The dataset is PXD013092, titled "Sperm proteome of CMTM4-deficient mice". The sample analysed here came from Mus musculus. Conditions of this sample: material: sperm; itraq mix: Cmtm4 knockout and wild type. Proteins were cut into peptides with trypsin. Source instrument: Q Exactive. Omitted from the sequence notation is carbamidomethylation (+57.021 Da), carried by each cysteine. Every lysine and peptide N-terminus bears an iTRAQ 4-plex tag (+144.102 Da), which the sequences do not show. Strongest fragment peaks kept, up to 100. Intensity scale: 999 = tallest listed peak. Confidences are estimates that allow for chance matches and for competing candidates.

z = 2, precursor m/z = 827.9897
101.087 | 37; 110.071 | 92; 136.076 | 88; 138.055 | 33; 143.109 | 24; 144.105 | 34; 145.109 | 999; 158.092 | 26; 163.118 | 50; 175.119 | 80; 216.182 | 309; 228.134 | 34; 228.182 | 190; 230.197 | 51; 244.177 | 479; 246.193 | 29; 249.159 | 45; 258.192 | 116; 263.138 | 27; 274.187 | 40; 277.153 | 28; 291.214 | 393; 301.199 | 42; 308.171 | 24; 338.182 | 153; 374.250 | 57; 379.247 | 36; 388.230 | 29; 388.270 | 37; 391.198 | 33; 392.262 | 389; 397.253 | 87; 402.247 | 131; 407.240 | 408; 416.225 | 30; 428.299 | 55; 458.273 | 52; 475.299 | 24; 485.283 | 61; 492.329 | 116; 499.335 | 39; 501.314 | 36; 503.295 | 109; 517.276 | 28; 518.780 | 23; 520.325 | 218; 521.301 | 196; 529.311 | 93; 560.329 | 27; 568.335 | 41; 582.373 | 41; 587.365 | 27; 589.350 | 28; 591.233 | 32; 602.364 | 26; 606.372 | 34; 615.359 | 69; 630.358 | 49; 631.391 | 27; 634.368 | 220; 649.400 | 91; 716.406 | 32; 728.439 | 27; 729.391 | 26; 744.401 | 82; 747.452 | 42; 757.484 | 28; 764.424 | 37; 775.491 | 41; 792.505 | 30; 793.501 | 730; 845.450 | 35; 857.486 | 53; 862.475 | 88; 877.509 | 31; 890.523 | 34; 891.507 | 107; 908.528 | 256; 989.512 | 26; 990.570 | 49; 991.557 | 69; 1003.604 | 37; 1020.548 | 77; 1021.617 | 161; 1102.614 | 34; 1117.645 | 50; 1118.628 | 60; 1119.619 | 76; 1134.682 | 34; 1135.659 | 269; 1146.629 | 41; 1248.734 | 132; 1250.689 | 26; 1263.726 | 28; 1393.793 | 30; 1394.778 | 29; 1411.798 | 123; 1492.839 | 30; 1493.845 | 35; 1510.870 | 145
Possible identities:
* VYINLDKETK [99%]
Modifications: only the fixed ones
Molecular formula: C67[13C]9H127N16[15N]3O21
Theoretical neutral mass: 1653.9667 Da
Explained intensity: 71%
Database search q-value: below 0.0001
Source protein: NADH dehydrogenase [ubiquinone] iron-sulfur protein 6, mitochondrial (Ndufs6, P52503)
Position in protein: 91-100
Species: Mus musculus
Ions assigned: 291.214 -> y1; 392.262 -> y2; 521.301 -> y3; 793.501 -> y4; 908.528 -> y5; 1021.617 -> y6; 1135.659 -> y7; 568.335 -> y7++; 1248.734 -> y8; 1411.798 -> y9; 244.177 -> b1; 407.240 -> b2; 520.325 -> b3; 634.368 -> b4; 747.452 -> b5; 862.475 -> b6; 1134.682 -> b7; 1263.726 -> b8; 274.187 -> y1-NH3; 374.250 -> y2-H2O; 503.295 -> y3-H2O; 775.491 -> y4-H2O; 890.523 -> y5-H2O; 891.507 -> y5-NH3; 1003.604 -> y6-H2O; 1118.628 -> y7-NH3; 1393.793 -> y9-H2O; 1394.778 -> y9-NH3; 845.450 -> b6-NH3; 1117.645 -> b7-NH3; 216.182 -> a1; 379.247 -> a2; 492.329 -> a3; 606.372 -> a4; 228.134 -> int IN; 249.159 -> int YI-CO; 277.153 -> int YI; 388.230 -> int DK; 391.198 -> int YIN; 402.247 -> int KE; 501.314 -> int LDK; 517.276 -> int DKE; 615.359 -> int NLDK; 630.358 -> int LDKE; 136.076 -> Y immonium; 145.109 -> tag ion